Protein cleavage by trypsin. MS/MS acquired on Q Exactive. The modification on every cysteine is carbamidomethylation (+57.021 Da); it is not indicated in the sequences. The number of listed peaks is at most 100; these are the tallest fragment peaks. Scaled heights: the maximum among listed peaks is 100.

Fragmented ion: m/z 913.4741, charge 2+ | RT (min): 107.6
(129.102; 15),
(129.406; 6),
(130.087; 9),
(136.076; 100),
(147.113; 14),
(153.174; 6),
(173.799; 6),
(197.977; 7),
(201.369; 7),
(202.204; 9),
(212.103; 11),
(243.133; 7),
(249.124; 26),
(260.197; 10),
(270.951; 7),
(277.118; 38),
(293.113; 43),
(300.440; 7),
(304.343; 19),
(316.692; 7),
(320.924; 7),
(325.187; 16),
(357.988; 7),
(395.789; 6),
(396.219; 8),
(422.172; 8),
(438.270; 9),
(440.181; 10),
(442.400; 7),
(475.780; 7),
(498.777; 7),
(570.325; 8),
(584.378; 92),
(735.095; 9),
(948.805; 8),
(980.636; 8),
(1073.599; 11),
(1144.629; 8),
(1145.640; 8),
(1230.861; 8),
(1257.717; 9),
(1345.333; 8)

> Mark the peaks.
m/z 147.113: y1
m/z 260.197: y2
m/z 584.378: y5
m/z 1073.599: y9
m/z 1144.629: y10
m/z 1257.717: y11
m/z 277.118: b2
m/z 440.181: b3
m/z 129.102: y1-H2O
m/z 130.087: y1-NH3
m/z 422.172: b3-H2O
m/z 249.124: a2
m/z 212.103: internal PN
m/z 243.133: internal EI
m/z 293.113: internal YE
m/z 325.187: internal IPN
m/z 438.270: internal IPNI
m/z 136.076: Y immonium
m/z 1145.640: y10 iso1

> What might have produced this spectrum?
EFYEIANDFIPNILK
Assignment confidence: confident

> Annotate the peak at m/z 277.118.
The peak at m/z 277.118 is b2: the first 2 residues (EF), charge 1+.